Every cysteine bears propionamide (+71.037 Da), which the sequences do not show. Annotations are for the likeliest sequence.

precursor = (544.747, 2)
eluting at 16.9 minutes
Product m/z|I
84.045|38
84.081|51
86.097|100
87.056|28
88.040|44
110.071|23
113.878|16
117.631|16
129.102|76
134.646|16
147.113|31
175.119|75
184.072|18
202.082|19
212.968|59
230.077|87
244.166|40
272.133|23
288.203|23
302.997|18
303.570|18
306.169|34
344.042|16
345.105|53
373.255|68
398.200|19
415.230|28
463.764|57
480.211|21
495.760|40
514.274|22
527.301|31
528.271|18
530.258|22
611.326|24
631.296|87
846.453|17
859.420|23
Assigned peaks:
m/z 147.11: y1 +K
m/z 244.17: y2 +P
m/z 415.23: y4 +GN
m/z 530.26: y5 +D
m/z 859.42: y8 +DIT
m/z 230.08: b2 +ND
m/z 345.11: b3 +D
m/z 129.10: y1-H2O
m/z 398.20: y4-NH3
m/z 87.06: a1
m/z 202.08: a2
m/z 84.08: immonium K-NH3
m/z 86.10: immonium L/I
m/z 88.04: immonium D
Rank 1: NDDITDGNPK
Confidence: 99%
Elemental formula: C43H69N13O20 | Protein match: Microtubule actin crosslinking factor 1 (MACF1, A0AAA9T0L5) | Protein positions: 190-199 | Observed mass: 1087.479 Da | Residues the ladder does not order: N1-D2, I4-T5, G7-N8

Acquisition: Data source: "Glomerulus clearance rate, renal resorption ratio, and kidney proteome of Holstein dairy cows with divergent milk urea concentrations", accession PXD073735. Biological source: Bos taurus. Conditions of this sample: strain: German Holstein; material: kidney cortex and medulla; medium: total mixed ration, 15% crude protein. Cleavage enzyme: trypsin. What were the spectra measured on? Q Exactive HF.